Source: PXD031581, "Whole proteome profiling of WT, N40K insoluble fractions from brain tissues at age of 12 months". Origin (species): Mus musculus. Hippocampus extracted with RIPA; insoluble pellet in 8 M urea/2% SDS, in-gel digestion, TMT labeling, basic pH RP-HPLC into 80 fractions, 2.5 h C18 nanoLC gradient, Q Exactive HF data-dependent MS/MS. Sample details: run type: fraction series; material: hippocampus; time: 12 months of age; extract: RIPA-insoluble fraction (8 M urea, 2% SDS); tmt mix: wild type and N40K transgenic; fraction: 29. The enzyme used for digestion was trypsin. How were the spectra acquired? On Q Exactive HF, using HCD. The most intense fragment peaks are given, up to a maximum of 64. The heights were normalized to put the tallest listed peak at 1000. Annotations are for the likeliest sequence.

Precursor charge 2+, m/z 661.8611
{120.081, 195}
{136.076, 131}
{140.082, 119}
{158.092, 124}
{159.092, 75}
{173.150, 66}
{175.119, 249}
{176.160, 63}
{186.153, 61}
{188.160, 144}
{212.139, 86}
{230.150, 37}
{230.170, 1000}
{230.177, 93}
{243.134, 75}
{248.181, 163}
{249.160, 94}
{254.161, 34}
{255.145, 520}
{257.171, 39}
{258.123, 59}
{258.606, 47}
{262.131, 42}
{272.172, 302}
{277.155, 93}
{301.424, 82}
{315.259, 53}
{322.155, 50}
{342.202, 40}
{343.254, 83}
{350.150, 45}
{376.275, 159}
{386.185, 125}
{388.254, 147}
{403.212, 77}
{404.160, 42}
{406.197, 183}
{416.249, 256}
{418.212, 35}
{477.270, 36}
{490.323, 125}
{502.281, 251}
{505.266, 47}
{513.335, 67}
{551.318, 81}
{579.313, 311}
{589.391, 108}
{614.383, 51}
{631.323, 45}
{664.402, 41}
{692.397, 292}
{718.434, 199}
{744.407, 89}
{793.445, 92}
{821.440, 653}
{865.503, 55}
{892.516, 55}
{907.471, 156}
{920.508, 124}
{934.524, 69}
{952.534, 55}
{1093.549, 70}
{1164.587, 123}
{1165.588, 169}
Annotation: 230.170 -> intact tag, 821.440 -> b(4)+, 255.145 -> y(2)-NH3+, 579.313 -> b(2)+, 272.172 -> y(2)+, 692.397 -> b(3)+, 416.249 -> b(1)+, 502.281 -> y(4)+, 175.119 -> y(1)+, 406.197 -> int(YLE), 907.471 -> y(7)+, 388.254 -> a(1)+, 136.076 -> immonium Y, 386.185 -> y(3)-NH3+, 158.092 -> y(1)-NH3+, 920.508 -> b(5)+, 249.160 -> int(YL-CO), 277.155 -> int(YL), 793.445 -> a(4)+, 744.407 -> y(6)+, 551.318 -> a(2)+, 403.212 -> y(3)+, 159.092 -> immonium W, 243.134 -> y(4)-NH3++, 892.516 -> a(5)+, 505.266 -> int(YLEV), 631.323 -> y(5)+, 664.402 -> a(3)+, 342.202 -> int(LEV), 254.161 -> y(2)-H2O+
Likeliest peptide: (+229.16)-WYLEVMPR (99%)
Chemical formula: C60[13C]4H96N13[15N]O14S
Calculated mass: 1321.7056 Da
Mass error: +1.6 ppm
Matched intensity: 67%
Backbone bonds with an ion: 7 of 7
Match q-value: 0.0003
Organism: Mus musculus
Order not shown by the fragments: none